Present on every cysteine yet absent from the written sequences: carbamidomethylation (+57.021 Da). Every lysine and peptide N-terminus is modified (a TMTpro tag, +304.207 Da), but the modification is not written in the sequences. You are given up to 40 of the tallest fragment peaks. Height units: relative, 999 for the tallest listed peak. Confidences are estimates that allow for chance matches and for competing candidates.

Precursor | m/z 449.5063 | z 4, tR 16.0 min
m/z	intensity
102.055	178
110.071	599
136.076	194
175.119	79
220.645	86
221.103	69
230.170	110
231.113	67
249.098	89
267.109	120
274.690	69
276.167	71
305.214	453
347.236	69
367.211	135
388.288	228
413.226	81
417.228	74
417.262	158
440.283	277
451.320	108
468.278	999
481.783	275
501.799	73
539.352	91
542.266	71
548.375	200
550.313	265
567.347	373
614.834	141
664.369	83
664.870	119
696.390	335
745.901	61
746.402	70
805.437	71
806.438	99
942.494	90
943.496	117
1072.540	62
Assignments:
451.320	y1 +K
548.375	y2 +P
274.690	y2++
417.262	y4++ +ER
481.783	y5++ +E
550.313	y6++ +H
367.211	y6+++
614.834	y7++ +E
664.369	y8++ +V
468.278	b1 +Y
567.347	b2 +V
696.390	b3 +E
417.228	b4++ +H
440.283	a1
539.352	a2
249.098	int EH-H2O
267.109	int EH
102.055	immonium E
110.071	immonium H
136.076	immonium Y
305.214	tag ion
664.870	y8++ iso1
Suggested sequence: YVEHEERPK (secure, 99%)
Modifications: only the fixed ones; Formula: C68[13C]14H129N17[15N]4O23; Share of listed intensity explained: 77%; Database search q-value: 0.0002; Taxon: Mus musculus; Residues the ladder does not order: E6-R7

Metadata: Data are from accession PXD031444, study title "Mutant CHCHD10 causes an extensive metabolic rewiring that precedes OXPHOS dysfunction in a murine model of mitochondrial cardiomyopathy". Biological source: Mus musculus. The sample: material: heart. Proteins were cut into peptides with trypsin. MS/MS on Orbitrap Fusion Lumos, fragmentation by HCD.